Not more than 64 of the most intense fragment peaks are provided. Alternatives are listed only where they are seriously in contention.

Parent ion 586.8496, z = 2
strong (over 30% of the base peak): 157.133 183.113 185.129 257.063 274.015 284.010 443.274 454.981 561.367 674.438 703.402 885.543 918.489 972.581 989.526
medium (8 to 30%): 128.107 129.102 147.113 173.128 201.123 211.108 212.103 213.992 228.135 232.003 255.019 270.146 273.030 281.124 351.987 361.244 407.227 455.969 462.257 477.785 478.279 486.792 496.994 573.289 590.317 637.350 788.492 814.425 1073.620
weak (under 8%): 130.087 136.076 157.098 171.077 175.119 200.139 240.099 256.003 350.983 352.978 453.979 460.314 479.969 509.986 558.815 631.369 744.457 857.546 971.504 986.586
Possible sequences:
- VTSPNITVTLK (prob. 99%)
PTMs: none | Elemental formula: C52H93N13O17 | Calculated mass: 1171.6812 Da | Cleavages seen: 9 of 10 | Protein: Vascular endothelial growth factor receptor 1 (FLT1, P17948) | Order taken from the database: T9-L10
Assignments:
147.113  y(1)
361.244  y(3)
460.314  y(4)
561.367  y(5)
674.438  y(6)
788.492  y(7)
885.543  y(8)
443.274  y(8)(2+)
972.581  y(9)
486.792  y(9)(2+)
1073.620  y(10)
201.123  b(2)
129.102  y(1)-18
130.087  y(1)-17
477.785  y(9)-18(2+)
478.279  y(9)-17(2+)
183.113  b(2)-18
270.146  b(3)-18
173.128  a(2)

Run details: Material from Homo sapiens was analysed. Protease: trypsin. Acquired with HCD fragmentation.